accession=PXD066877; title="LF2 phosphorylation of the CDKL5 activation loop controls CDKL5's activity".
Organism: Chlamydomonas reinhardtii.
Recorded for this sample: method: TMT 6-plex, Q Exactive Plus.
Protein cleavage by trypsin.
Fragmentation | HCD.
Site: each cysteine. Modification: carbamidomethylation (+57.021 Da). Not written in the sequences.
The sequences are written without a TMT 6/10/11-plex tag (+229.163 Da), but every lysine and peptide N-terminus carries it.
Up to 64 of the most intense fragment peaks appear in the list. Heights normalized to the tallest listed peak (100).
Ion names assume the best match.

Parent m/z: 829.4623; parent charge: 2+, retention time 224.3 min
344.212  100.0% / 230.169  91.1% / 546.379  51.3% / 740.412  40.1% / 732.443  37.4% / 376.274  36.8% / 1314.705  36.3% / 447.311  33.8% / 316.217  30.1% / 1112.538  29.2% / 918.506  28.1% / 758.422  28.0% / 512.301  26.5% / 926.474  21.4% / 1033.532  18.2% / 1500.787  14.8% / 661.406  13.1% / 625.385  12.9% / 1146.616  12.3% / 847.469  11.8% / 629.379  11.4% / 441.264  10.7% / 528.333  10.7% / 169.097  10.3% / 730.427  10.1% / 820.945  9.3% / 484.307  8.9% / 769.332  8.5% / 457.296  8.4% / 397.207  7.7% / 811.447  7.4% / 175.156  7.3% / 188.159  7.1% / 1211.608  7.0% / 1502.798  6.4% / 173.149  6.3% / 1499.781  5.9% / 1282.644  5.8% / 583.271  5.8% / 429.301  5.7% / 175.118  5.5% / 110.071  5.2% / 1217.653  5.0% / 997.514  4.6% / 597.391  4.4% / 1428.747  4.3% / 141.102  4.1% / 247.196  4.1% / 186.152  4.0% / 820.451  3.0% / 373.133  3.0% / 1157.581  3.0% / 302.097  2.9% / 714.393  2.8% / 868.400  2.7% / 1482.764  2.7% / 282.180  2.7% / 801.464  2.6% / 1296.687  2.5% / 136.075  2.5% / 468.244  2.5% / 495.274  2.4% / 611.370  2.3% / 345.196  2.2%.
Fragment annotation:
y1+	376.274
y2+	447.311
y3+	546.379
y4+	661.406
y5+	732.443
y6+	847.469
y7+	918.506
y8+	1033.532
y9+	1146.616
y10+	1217.653
y11+	1314.705
b1+	344.212
b2+	441.264
b3+	512.301
b4+	625.385
b5+	740.412
b6+	811.447
b7+	926.474
b8+	997.514
b9+	1112.538
b10+	1211.608
b11+	1282.644
y2-H2O+	429.301
y11-H2O+	1296.687
b3-NH3+	495.274
a1+	316.217
a3+	484.307
a4+	597.391
parent-H2O++	820.451
parent-NH3++	820.945
int. PA-CO	141.102
int. PA	169.097
int. PAL	282.180
int. DAD	302.097
int. DADA	373.133
int. PALD	397.207
int. PALDA	468.244
int. PALDAD	583.271
whole tag	230.169
Peptide: NPALDADADVAK
Estimated confidence: 0.99
Other contenders: n/a
Elemental formula: C66[13C]8H122N16[15N]2O24; Monoisotopic mass: 1656.9088 Da; Precursor mass error: +0.7 ppm; Backbone bonds with an ion: 11 of 11; Organism: Chlamydomonas reinhardtii; Observed mass: 1656.910 Da